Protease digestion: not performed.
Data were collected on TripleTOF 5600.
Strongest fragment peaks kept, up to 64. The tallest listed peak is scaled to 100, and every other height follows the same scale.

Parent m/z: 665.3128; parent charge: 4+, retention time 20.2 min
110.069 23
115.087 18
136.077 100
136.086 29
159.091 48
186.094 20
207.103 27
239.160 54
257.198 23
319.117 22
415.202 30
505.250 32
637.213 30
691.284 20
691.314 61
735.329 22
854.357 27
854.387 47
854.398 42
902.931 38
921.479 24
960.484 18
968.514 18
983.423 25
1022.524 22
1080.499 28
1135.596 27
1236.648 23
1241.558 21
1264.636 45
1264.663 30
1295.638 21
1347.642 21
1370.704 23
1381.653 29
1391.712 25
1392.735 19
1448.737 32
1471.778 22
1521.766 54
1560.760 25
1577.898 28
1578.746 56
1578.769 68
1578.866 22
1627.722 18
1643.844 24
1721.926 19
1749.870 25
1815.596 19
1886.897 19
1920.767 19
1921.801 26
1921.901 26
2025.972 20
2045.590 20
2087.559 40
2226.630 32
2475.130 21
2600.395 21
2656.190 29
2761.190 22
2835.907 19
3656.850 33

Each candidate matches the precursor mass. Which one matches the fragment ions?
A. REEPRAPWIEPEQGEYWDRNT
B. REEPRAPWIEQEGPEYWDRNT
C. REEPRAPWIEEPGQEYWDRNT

Option: B; peptide: REEPRAPWIEQEGPEYWDRNT. The b and y ion matches total 9 for A, 13 for B and 9 for C.

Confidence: 0.90
Annotation: 505.250 (y4) | 691.314 (y5) | 854.387 (y6) | 983.423 (y7) | 1080.499 (y8) | 415.202 (b3) | 1022.524 (b8) | 1135.596 (b9) | 1264.636 (b10) | 1392.735 (b11) | 1521.766 (b12) | 1578.769 (b13) | 902.931 (b15(2+)) | 1560.760 (b13-H2O) | 1236.648 (a10) | 691.284 (int PEYWD) | 136.077 (immonium Y) | 159.091 (immonium W)